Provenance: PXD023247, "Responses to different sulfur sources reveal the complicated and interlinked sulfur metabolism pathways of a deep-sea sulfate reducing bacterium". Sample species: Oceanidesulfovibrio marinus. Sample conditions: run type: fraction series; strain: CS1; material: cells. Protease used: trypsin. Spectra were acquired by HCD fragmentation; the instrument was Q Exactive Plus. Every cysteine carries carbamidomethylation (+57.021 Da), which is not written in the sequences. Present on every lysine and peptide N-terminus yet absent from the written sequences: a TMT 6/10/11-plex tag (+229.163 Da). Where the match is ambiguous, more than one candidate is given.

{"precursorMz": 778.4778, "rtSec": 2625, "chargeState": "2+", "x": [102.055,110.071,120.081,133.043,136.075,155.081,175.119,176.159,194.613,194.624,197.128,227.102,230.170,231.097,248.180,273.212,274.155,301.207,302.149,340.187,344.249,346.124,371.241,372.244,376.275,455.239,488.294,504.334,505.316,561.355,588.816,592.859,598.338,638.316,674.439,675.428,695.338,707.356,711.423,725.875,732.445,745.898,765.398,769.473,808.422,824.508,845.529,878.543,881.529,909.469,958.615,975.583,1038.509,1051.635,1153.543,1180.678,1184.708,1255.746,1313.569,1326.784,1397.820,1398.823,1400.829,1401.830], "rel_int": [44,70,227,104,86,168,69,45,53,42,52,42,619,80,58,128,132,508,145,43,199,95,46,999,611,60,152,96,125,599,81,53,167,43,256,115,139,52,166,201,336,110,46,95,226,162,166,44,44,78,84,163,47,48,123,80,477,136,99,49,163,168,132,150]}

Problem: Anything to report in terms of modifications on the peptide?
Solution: None.

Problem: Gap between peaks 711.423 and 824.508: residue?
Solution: The two peaks differ by 113.085; this matches leucine or isoleucine (L/I), residue mass 113.084.

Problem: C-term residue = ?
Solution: Lysine [K].

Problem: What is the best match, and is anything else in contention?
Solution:
1. AAPELLGGLEK 99%

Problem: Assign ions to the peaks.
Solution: 372.244: b2, 230.170: tag ion, 376.275: y1, 301.207: b1, 1184.708: y9, 732.445: y5, 344.249: a2, 598.338: b4, 845.529: y6, 711.423: b5, 824.508: b6, 488.294: y2-NH3, 1255.746: y10, 273.212: a1, 505.316: y2, 675.428: y4, 769.473: precursor-H2O²⁺, 958.615: y7, 1180.678: b10, 592.859: y9²⁺, 1051.635: b9, 881.529: b7, 102.055: immonium E, 340.187: internal-PEL, 227.102: internal-PE

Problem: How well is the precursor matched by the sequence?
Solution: The deviation from the calculated m/z of 778.4766 is +1.5 ppm.

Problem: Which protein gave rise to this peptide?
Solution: Polyribonucleotide nucleotidyltransferase (pnp, A0ABX6NLN8), residues 299 to 309.